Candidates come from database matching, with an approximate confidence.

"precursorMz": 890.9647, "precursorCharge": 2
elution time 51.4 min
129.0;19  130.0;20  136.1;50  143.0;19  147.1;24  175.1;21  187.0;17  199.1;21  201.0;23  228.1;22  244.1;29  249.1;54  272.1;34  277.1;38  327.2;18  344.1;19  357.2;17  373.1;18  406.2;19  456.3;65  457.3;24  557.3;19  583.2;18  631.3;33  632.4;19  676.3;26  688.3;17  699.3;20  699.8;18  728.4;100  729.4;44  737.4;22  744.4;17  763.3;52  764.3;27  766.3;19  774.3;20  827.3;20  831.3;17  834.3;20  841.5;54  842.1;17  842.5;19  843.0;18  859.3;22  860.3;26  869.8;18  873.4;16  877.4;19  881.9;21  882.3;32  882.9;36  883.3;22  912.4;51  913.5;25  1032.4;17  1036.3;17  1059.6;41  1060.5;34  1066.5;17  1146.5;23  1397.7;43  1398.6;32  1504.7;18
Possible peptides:
1. IYEDNSFAIGNTPLVK | very high
Modified residues: none; Chemical formula: C81H125N19O26; Calculated monoisotopic mass: 1779.9043 Da; Share of listed intensity explained: 51%; Order not shown by the fragments: G10-N11, P13-V15
Fragment ions: 728.4 y7; 456.3 y4; 841.5 y8; 249.1 a2; 912.4 y9; 136.1 imm. Y; 729.4 y7 M+1; 1059.6 y10; 277.1 b2; 882.9 p-NH3^2+; 1060.5 y10 M+1; 631.3 y12^2+; 882.3 p-H2O^2+; 913.5 y9 M+1; 147.1 y1; 457.3 y4 M+1; 1146.5 y11; 228.1 y2-H2O; 130.0 y1-NH3; 834.3 y15^2+; 129.0 y1-H2O; 557.3 y5; 406.2 b3; 1504.7 y14; 688.3 y13^2+

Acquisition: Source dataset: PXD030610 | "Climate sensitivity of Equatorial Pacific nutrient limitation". 100–120 l seawater filtered on 3 µm and 0.2 µm filters; SDS/HEPES extraction, magnetic bead (SP3) cleanup, trypsin digestion; C18 nanoLC, 100-min gradient, Orbitrap Fusion DDA with ion-trap MS/MS; label-free spectral counting. Sample conditions: organism: marine plankton community; material: filtered near-surface seawater particles. Digestion enzyme: trypsin. Which instrument? Orbitrap Fusion. MS2 resolution: low (0.5 m/z tolerance).